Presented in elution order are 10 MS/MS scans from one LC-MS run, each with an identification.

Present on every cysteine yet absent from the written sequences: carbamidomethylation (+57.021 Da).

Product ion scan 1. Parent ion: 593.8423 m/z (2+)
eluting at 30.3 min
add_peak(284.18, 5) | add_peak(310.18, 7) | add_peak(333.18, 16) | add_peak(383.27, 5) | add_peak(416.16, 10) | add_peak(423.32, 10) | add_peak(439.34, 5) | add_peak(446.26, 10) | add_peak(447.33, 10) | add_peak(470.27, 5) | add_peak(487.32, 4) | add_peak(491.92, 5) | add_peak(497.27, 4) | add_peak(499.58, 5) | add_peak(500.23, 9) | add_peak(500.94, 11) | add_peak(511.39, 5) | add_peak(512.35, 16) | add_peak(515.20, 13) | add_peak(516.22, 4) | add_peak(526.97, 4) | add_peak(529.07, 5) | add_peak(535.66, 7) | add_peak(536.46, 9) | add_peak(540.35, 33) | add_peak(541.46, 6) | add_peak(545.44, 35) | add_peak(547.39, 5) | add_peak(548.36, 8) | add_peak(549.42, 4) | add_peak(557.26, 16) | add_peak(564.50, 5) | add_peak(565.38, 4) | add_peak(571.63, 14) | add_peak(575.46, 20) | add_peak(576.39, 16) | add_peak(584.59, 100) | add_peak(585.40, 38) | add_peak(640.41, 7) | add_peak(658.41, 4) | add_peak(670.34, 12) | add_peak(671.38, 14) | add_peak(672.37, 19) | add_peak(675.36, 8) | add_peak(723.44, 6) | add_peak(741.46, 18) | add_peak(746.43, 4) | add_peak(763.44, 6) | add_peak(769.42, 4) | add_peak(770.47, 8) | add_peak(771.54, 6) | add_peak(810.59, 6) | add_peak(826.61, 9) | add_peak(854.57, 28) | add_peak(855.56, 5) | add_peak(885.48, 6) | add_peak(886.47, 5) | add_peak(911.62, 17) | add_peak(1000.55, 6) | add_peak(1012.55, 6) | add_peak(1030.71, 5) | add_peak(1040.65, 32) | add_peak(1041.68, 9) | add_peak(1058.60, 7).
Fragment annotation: 333.18 -> y3, 383.27 -> b3, 446.26 -> y4, 512.35 -> b4, 547.39 -> y5, 584.59 -> p-18(2+), 640.41 -> b5, 658.41 -> y6-17, 675.36 -> y6, 723.44 -> b6-18, 741.46 -> b6, 854.57 -> b7, 855.56 -> b7 iso1, 911.62 -> b8, 1030.71 -> y9, 1040.65 -> b9, 1041.68 -> b9 iso1
Plausible peptides:
#1 RIIEQTIGEK: confident
Mods: none; Bonds covered: 8 of 9

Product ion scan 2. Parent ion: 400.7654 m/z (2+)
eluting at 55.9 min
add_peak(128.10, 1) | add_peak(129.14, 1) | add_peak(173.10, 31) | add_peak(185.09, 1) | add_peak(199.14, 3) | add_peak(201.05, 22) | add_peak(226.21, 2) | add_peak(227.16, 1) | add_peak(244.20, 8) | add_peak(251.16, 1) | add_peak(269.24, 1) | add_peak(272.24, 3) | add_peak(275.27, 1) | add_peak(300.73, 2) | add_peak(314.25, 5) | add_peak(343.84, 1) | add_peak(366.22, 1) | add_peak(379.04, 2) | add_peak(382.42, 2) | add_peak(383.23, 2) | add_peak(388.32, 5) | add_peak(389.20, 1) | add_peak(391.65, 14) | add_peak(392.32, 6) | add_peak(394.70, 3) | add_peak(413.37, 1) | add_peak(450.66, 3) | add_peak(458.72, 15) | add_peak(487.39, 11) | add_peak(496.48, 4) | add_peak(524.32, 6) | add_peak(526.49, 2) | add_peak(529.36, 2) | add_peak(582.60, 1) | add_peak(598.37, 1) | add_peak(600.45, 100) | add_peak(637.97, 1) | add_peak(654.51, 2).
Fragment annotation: 173.10 -> a2, 201.05 -> b2, 244.20 -> y4(2+), 275.27 -> y2, 300.73 -> y5(2+), 314.25 -> b3, 388.32 -> y3, 389.20 -> y3 iso1, 391.65 -> p-18(2+), 413.37 -> b4, 487.39 -> y4, 600.45 -> y5, 654.51 -> b6
Plausible peptides:
#1 SILVLQK: confident
Mods: none; Bonds covered: 5 of 6

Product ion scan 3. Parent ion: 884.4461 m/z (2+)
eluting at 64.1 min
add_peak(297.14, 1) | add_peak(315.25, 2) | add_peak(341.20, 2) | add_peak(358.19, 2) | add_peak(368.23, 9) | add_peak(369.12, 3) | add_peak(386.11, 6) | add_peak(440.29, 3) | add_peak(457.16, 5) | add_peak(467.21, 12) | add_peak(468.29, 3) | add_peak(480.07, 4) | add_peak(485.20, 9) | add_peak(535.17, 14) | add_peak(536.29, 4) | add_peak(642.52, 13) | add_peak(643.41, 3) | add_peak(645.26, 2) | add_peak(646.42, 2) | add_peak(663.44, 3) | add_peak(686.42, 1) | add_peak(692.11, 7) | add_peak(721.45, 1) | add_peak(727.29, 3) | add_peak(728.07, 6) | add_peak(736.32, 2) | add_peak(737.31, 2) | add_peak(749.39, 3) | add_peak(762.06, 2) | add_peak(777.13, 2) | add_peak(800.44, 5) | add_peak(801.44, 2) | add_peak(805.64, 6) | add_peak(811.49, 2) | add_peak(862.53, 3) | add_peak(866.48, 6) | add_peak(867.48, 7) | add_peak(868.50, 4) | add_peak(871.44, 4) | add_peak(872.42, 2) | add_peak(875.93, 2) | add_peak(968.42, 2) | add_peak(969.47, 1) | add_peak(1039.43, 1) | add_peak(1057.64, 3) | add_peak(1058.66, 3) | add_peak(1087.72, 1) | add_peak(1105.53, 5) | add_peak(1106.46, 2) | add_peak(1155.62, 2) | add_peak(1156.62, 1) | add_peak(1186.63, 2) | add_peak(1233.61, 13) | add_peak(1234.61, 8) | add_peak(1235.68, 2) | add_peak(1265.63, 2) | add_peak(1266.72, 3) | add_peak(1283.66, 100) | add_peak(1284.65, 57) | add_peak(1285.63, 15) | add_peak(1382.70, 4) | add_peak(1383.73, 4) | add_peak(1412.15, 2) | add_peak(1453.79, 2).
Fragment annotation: 297.14 -> b4-18, 358.19 -> a5, 368.23 -> b5-18, 369.12 -> b5-18 iso1, 386.11 -> b5, 467.21 -> b6-18, 485.20 -> b6, 535.17 -> y4, 536.29 -> y4 iso1, 642.52 -> y10(2+), 646.42 -> y5-17, 663.44 -> y5, 727.29 -> y12(2+), 800.44 -> y6, 801.44 -> y6 iso1, 805.64 -> y14(2+), 871.44 -> y7, 872.42 -> y7 iso1, 1057.64 -> y8, 1105.53 -> b11, 1106.46 -> b11 iso1, 1233.61 -> b12, 1234.61 -> b12 iso1, 1265.63 -> y10-18, 1283.66 -> y10, 1284.65 -> y10 iso1, 1382.70 -> y11, 1383.73 -> y11 iso1, 1453.79 -> y12
Plausible peptides:
#1 TGGVAVPEWAHQPQYK: confident
Mods: none; Bonds covered: 9 of 15

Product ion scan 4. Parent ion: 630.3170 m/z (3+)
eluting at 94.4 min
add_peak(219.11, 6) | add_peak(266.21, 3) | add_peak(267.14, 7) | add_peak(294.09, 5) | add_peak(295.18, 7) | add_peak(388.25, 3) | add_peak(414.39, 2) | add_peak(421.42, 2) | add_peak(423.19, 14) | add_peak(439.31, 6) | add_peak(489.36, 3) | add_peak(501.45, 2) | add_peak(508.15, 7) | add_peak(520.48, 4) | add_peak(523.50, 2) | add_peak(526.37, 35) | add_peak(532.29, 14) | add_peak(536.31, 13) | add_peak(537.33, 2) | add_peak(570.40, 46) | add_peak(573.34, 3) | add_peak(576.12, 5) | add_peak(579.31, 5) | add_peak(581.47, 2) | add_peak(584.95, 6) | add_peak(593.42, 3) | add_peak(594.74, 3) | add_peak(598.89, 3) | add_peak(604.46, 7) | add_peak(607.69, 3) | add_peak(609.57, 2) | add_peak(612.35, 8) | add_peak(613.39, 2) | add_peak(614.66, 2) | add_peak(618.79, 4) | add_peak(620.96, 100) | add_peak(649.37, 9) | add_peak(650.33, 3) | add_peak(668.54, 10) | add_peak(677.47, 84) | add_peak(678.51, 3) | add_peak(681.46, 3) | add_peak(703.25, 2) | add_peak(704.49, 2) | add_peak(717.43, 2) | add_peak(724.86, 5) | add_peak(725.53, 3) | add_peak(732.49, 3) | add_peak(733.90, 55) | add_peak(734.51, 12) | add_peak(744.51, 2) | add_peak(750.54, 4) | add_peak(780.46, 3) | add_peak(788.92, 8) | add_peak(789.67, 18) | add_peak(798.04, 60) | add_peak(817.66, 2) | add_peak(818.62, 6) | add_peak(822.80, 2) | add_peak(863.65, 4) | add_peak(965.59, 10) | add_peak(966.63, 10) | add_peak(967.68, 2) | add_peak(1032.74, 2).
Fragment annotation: 267.14 -> a2, 295.18 -> b2, 423.19 -> b3, 532.29 -> y14(3+), 536.31 -> b4, 537.33 -> b4 iso1, 570.40 -> y10(2+), 620.96 -> y11(2+), 649.37 -> b5, 650.33 -> b5 iso1, 668.54 -> y12-18(2+), 677.47 -> y12(2+), 681.46 -> y6, 733.90 -> y13(2+), 750.54 -> b6, 780.46 -> y7, 798.04 -> y14(2+), 863.65 -> y15(2+)
Plausible peptides:
#1 YMQILTPDFVSAHPNR: confident
Mods: none; Bonds covered: 8 of 15

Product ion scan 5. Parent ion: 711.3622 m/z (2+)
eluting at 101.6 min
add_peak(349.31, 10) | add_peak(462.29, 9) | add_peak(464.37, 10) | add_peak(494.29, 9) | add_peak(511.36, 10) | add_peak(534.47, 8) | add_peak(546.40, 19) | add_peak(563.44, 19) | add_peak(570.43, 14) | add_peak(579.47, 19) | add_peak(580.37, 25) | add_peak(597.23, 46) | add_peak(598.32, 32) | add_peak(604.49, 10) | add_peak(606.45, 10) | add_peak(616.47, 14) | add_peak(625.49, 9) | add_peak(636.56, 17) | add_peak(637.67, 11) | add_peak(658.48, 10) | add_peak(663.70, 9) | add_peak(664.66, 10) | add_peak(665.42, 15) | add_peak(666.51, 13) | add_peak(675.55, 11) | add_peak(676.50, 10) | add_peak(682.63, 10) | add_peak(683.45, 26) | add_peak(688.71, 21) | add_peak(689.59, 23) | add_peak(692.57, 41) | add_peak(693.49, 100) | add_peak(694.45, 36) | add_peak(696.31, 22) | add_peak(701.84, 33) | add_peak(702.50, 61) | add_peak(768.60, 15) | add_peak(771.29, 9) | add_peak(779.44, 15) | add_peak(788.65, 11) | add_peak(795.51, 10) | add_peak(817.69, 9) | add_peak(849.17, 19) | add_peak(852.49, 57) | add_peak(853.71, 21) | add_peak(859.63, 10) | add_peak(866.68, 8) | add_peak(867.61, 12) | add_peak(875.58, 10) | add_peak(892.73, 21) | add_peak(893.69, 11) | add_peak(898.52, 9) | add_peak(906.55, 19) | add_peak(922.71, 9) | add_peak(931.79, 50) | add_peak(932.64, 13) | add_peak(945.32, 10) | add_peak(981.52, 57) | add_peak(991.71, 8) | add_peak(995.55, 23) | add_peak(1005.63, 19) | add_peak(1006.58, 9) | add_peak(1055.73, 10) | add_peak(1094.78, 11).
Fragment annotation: 349.31 -> y3, 462.29 -> y4, 546.40 -> y5-17, 563.44 -> y5, 570.43 -> b5, 604.49 -> y11(2+), 694.45 -> y6, 702.50 -> p-18(2+), 795.51 -> y7, 852.49 -> y8, 859.63 -> b8, 981.52 -> y9, 1094.78 -> y10
Plausible peptides:
#1 VDLLEGTMTIDSK: confident
Mods: none; Bonds covered: 9 of 12

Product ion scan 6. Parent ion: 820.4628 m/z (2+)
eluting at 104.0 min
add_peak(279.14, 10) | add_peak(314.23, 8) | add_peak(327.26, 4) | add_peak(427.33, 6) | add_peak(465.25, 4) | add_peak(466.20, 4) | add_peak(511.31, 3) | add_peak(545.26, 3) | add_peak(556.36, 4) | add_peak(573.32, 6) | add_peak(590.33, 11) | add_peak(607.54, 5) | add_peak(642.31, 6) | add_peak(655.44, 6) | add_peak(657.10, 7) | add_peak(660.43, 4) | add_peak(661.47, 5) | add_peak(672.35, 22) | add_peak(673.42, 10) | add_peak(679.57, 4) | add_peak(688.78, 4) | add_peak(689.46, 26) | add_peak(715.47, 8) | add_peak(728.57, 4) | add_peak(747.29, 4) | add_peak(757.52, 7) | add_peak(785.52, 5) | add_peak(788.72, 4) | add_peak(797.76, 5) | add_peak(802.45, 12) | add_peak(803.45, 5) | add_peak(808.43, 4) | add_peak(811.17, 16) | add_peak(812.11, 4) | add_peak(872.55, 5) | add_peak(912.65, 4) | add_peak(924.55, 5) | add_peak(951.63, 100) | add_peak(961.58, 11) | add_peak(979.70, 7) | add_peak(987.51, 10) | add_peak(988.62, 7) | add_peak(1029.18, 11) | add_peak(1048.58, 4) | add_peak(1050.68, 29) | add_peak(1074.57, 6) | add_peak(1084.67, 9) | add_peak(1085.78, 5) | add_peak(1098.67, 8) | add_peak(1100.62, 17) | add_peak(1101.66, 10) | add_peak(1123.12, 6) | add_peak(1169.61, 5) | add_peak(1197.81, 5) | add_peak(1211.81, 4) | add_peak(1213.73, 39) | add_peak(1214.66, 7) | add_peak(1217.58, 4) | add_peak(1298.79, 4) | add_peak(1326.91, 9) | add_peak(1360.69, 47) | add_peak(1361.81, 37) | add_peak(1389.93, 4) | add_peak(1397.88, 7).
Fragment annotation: 314.23 -> b3, 427.33 -> b4, 511.31 -> y6-17, 573.32 -> b5-17, 590.33 -> b5, 607.54 -> y12(2+), 642.31 -> y7, 661.47 -> a6, 672.35 -> b6-17, 673.42 -> b6-17 iso1, 689.46 -> b6, 951.63 -> y10, 1050.68 -> y11, 1084.67 -> a10, 1211.81 -> b11, 1213.73 -> y12, 1214.66 -> y12 iso1, 1326.91 -> y13, 1397.88 -> y14
Plausible peptides:
#1 NQALYVPVLNVGPAGK: probable
Mods: none; Bonds covered: 7 of 15

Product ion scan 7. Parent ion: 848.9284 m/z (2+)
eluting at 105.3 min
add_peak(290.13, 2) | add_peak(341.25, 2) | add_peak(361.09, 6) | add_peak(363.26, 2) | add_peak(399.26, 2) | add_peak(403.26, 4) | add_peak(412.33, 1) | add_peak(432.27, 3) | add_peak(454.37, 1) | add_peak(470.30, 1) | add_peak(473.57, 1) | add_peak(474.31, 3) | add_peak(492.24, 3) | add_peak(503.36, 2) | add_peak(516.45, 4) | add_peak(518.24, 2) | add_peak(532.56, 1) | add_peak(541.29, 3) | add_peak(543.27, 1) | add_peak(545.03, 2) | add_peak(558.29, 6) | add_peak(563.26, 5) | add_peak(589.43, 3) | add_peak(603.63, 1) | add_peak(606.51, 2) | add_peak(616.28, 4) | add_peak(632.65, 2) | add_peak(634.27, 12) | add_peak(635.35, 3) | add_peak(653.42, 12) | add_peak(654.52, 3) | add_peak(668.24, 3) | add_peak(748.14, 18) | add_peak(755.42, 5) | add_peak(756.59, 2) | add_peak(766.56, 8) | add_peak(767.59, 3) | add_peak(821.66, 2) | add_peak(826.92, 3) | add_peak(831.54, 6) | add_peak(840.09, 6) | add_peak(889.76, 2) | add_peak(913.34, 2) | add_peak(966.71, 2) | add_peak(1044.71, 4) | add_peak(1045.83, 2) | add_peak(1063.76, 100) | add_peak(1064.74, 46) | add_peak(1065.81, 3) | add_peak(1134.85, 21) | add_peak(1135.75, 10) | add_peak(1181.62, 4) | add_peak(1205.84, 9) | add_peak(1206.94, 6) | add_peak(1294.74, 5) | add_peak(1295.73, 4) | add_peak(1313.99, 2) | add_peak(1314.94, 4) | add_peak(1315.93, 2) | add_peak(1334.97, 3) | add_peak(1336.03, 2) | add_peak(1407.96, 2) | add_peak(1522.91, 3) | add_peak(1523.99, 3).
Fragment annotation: 363.26 -> b3, 403.26 -> y3, 474.31 -> b4-18, 492.24 -> b4, 516.45 -> y4, 563.26 -> b5, 616.28 -> b6-18, 634.27 -> b6, 635.35 -> b6 iso1, 653.42 -> y5, 654.52 -> y5 iso1, 748.14 -> y13(2+), 766.56 -> y6, 767.59 -> y6 iso1, 840.09 -> p-18(2+), 966.71 -> y8, 1044.71 -> b10, 1063.76 -> y9, 1064.74 -> y9 iso1, 1134.85 -> y10, 1135.75 -> y10 iso1, 1181.62 -> b11, 1205.84 -> y11, 1206.94 -> y11 iso1, 1294.74 -> b12, 1295.73 -> b12 iso1, 1334.97 -> y12, 1336.03 -> y12 iso1, 1522.91 -> b14, 1523.99 -> b14 iso1
Plausible peptides:
#1 AMCEAAPSIIHLLDR: confident
Mods: only the fixed ones; Bonds covered: 11 of 14

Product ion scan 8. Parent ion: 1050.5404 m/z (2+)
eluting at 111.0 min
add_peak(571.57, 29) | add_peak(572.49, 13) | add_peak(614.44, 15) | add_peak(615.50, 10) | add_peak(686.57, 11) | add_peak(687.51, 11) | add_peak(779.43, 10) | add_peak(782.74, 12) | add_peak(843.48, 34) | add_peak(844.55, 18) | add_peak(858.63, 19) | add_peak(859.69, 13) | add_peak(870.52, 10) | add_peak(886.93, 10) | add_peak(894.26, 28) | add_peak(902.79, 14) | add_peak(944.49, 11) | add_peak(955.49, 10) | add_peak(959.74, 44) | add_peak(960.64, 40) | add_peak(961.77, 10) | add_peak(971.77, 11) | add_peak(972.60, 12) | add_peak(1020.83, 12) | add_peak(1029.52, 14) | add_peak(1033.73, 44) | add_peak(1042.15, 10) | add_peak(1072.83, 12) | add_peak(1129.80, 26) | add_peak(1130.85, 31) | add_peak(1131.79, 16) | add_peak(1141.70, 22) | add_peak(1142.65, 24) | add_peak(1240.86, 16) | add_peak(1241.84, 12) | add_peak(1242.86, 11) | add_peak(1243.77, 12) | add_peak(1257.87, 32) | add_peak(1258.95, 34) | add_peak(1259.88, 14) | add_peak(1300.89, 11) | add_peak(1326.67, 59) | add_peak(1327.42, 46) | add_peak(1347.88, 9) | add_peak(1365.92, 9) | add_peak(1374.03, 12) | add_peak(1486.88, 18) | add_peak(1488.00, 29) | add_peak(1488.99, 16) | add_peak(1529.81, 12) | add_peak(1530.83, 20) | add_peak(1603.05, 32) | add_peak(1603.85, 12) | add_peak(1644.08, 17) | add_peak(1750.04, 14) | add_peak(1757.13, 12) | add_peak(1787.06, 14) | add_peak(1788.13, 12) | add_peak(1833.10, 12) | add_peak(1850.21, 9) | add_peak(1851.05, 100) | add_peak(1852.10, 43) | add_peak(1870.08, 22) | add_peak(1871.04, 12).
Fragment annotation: 571.57 -> y5, 572.49 -> y5 iso1, 614.44 -> b5, 686.57 -> y6, 843.48 -> b7, 844.55 -> b7 iso1, 858.63 -> y8, 859.69 -> y8 iso1, 959.74 -> y9, 1072.83 -> y10, 1129.80 -> y11, 1141.70 -> b10, 1240.86 -> y12-17, 1241.84 -> y12-17 iso1, 1257.87 -> y12, 1486.88 -> y14, 1529.81 -> b14, 1850.21 -> y17, 1851.05 -> b17-18, 1852.10 -> b17-18 iso1
Plausible peptides:
#1 HITFDNDQGITTADLLIGR: confident
Mods: none; Bonds covered: 9 of 18

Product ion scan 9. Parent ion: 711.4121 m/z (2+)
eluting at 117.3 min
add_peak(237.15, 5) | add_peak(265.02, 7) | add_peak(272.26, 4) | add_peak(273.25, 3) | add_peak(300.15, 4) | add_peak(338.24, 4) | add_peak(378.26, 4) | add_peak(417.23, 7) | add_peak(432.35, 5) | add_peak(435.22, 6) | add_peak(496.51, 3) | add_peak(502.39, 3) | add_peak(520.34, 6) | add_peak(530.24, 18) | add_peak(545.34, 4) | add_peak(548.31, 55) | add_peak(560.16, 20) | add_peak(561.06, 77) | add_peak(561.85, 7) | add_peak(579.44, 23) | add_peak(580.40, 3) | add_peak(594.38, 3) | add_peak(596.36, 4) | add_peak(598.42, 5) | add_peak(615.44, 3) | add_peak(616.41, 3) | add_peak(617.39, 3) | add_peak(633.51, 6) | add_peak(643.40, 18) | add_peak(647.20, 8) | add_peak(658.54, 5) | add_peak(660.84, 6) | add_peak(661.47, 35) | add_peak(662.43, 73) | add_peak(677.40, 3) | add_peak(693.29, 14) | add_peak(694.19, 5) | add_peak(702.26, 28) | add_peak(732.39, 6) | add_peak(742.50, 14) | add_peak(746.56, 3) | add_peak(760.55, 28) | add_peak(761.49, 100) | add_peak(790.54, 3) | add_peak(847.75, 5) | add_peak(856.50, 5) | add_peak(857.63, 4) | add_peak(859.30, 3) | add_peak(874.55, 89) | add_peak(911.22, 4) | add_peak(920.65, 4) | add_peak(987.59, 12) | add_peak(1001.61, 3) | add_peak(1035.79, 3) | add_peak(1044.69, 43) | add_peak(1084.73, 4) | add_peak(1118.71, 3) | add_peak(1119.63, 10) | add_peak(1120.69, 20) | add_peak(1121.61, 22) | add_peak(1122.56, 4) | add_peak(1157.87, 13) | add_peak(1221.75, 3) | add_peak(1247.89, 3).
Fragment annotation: 237.15 -> a2, 265.02 -> b2, 338.24 -> y2, 378.26 -> b3, 417.23 -> b4-18, 435.22 -> b4, 520.34 -> a5, 530.24 -> b5-18 or y4-18, 548.31 -> b5 or y4, 579.44 -> y10(2+), 643.40 -> b6-18, 661.47 -> b6, 662.43 -> y5, 702.26 -> p-18(2+), 742.50 -> b7-18, 760.55 -> b7, 761.49 -> y6, 874.55 -> y7, 987.59 -> y8, 1044.69 -> y9, 1084.73 -> b10, 1157.87 -> y10, 1247.89 -> b11
Plausible peptides:
#1 TYIGLIVNPLYR: confident
Mods: none; Bonds covered: 8 of 11

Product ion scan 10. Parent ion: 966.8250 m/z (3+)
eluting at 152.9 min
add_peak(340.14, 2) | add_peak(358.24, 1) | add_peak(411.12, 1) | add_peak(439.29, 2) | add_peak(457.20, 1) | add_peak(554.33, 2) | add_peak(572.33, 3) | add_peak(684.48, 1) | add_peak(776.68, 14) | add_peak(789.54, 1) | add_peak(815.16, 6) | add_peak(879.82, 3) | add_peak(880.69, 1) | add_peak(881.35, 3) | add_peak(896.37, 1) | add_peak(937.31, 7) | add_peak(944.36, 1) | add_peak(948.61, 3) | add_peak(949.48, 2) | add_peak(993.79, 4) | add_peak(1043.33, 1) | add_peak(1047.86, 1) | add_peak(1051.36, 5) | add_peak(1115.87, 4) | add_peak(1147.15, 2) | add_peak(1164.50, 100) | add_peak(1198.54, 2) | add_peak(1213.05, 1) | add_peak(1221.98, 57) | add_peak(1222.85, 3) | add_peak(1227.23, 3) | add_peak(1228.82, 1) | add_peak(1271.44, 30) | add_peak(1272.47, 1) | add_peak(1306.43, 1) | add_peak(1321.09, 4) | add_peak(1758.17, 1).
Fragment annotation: 340.14 -> b3-18, 358.24 -> b3, 439.29 -> b4-18, 572.33 -> b5, 776.68 -> y21(3+), 879.82 -> y16(2+), 937.31 -> y17(2+), 993.79 -> y18(2+), 1051.36 -> y19(2+), 1115.87 -> y20(2+), 1164.50 -> y21(2+), 1221.98 -> y22(2+), 1271.44 -> y23(2+), 1321.09 -> y24(2+)
Plausible peptides:
#1 EEVVDPEDIDMLQDLVLAATNEALKK: probable
Mods: none; Bonds covered: 9 of 25

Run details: The sample derives from Bacillus subtilis subsp. subtilis str. 168. Recorded for this sample: strain: 168 trp+; material: cells; extract: trypsin digest; method: LTQ Orbitrap Elite, CID. Digestion: trypsin. The fragmentation method was CID. The fragment scans are low resolution (about ±0.5 m/z).